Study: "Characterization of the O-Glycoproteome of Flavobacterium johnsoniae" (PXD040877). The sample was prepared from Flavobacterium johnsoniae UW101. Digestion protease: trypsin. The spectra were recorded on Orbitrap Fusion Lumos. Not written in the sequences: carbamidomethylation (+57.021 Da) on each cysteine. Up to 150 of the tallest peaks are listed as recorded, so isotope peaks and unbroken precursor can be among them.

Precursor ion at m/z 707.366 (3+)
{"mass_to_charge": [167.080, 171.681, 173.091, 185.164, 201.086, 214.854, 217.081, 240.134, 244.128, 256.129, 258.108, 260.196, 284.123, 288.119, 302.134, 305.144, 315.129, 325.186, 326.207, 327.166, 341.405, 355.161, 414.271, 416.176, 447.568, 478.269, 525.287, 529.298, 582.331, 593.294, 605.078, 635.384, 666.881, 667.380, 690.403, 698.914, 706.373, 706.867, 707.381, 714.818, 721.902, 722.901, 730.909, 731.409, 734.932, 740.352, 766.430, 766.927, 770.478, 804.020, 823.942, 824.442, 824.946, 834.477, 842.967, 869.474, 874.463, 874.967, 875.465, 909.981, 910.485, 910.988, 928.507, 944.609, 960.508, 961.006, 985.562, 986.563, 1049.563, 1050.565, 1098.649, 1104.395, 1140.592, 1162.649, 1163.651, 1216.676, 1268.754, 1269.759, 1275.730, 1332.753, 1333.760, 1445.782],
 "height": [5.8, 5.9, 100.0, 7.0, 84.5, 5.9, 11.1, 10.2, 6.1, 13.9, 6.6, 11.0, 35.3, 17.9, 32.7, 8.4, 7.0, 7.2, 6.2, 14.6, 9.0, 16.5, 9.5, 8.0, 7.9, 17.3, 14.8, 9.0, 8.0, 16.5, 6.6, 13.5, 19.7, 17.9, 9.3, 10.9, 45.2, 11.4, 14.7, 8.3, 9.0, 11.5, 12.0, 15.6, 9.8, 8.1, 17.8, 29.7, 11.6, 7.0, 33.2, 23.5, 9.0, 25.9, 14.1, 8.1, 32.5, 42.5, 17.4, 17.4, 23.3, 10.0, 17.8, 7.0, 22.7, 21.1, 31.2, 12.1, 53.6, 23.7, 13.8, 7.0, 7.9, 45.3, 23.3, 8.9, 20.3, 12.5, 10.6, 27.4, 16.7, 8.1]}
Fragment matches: 173.091 -> a2, 201.086 -> b2, 1049.563 -> y9, 1162.649 -> y10, 874.967 -> y16++ isotope, 284.123 -> b3-H2O, 823.942 -> y15++, 302.134 -> b3, 874.463 -> y16++, 985.562 -> y9-CH4SO, 766.927 -> y14++ isotope, 1332.753 -> y12, 834.477 -> y7, 1050.565 -> y9 isotope, 824.442 -> y15++ isotope, 1163.651 -> y10 isotope, 910.485 -> y17++ isotope, 960.508 -> y18++, 961.006 -> y18++ isotope, 1268.754 -> y12-CH4SO, 666.881 -> y12++, 667.380 -> y12++ isotope, 288.119 -> internal ATD, 766.430 -> y14++, 928.507 -> y18-CH4SO++, 875.465 -> y16++ 2nd isotope, 909.981 -> y17++, 478.269 -> y4, 1333.760 -> y12 isotope, 355.161 -> b4-H2O, 593.294 -> y5, 731.409 -> y13++ isotope, 525.287 -> y9++, 1098.649 -> y10-CH4SO, 1269.759 -> y12-CH4SO isotope, 986.563 -> y9-CH4SO isotope, 730.909 -> y13++, 770.478 -> y7-CH4SO, 217.081 -> internal TD, 260.196 -> y2, 698.914 -> y13-CH4SO++, 1275.730 -> y11, 910.988 -> y17++ 2nd isotope, 414.271 -> y4-CH4SO, 721.902 -> y13-H2O++, 824.946 -> y15++ 2nd isotope, 529.298 -> y5-CH4SO, 416.176 -> internal TDAQ, 315.129 -> internal DAQ
Ranked matches:
  AETATDAQGLLSQKLDAM(ox)LK: 99%
PTMs: oxidation on M18
Formula: C89H154N24O33S